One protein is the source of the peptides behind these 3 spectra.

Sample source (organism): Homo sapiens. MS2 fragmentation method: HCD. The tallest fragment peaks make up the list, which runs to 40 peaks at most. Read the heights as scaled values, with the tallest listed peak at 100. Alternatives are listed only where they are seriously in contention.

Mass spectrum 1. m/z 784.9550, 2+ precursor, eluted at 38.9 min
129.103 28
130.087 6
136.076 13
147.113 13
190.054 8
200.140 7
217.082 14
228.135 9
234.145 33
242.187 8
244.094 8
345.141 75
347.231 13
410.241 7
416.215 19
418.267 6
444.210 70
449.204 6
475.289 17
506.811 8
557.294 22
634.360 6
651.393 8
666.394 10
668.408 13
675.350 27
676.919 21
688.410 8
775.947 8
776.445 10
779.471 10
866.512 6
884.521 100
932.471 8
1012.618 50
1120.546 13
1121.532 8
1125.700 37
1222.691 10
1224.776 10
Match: TDQVIKPVNVGALSK (confidence 0.99)
Marked peaks:
y9	884.521
b3	345.141
b4	444.210
y10	1012.618
y11	1125.700
y2	234.145
y1-H2O	129.103
b5	557.294
y13^2	676.919
a4	416.215
y5	475.289
b2	217.082
y3	347.231
y13-NH3^2	668.408
y1	147.113
prec-NH3^2	776.445
b12	1222.691
y12	1224.776
int(QV)	228.135
prec-H2O^2	775.947
y10^2	506.811
int(DQ)	244.094
int(IK)	242.187
int(PVNV)	410.241
int(QV-CO)	200.140
y9-H2O	866.512
y4	418.267
y1-NH3	130.087

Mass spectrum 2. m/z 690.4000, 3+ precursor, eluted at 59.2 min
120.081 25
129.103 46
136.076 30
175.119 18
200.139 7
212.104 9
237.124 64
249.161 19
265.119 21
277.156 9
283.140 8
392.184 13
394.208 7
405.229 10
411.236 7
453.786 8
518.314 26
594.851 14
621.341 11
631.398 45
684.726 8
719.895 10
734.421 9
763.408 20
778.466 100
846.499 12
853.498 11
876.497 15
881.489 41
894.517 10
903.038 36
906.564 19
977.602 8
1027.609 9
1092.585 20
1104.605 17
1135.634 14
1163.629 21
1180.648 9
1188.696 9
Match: TYLSRLFPNAKFLLMVR (confidence 0.99)
Marked peaks:
y6	778.466
a2	237.124
y5	631.398
b7	881.489
y15^2	903.038
imm Y	136.076
y4	518.314
imm F	120.081
b2	265.119
b10	1163.629
b9	1092.585
y7	906.564
int(YL-CO)	249.161
y1	175.119
y10^2	594.851
a10	1135.634
y14^2	846.499
a7	853.498
b5	621.341
y15-NH3^2	894.517
y3	405.229
b12^2	719.895
b6	734.421
int(PN)	212.104
y10	1188.696
int(YL)	277.156
int(PNA)	283.140
y7^2	453.786
y8	977.602
prec-NH3^3	684.726
int(PNAK)	411.236
int(AK)	200.139

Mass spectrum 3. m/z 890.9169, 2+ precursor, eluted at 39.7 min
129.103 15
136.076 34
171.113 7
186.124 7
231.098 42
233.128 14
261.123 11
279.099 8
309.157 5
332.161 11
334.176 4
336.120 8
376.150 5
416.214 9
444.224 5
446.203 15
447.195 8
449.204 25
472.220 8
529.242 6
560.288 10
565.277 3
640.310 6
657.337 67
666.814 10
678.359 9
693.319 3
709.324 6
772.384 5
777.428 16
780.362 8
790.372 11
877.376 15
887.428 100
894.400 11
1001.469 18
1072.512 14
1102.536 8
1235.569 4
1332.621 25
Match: LGYDPYANPPNYGKPD (confidence 0.99)
Marked peaks:
y8	887.428
int(PPNYGK)	657.337
y2	231.098
imm Y	136.076
y12	1332.621
b4	449.204
y9	1001.469
b8-NH3	877.376
int(PYAN)	446.203
int(PY-CO)	233.128
y10	1072.512
b8	894.400
y7	790.372
int(PYA)	332.161
int(PY)	261.123
y12^2	666.814
y4	416.214
b7	780.362
int(YD)	279.099
int(GYD)	336.120
int(PPNY)	472.220
int(GK)	186.124
b2	171.113
int(PYANPP)	640.310
int(PPNYG)	529.242
b6	709.324
int(YDP)	376.150
int(NPP)	309.157
y11	1235.569
b3	334.176
y6	693.319

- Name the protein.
  Protein-tyrosine sulfotransferase 1 (TPST1, O60507).

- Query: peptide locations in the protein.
  TYLSRLFPNAKFLLMVR (168-184), TDQVIKPVNVGALSK (287-301), LGYDPYANPPNYGKPD (324-339).

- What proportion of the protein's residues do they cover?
  They cover 48 of 370 residues (13%).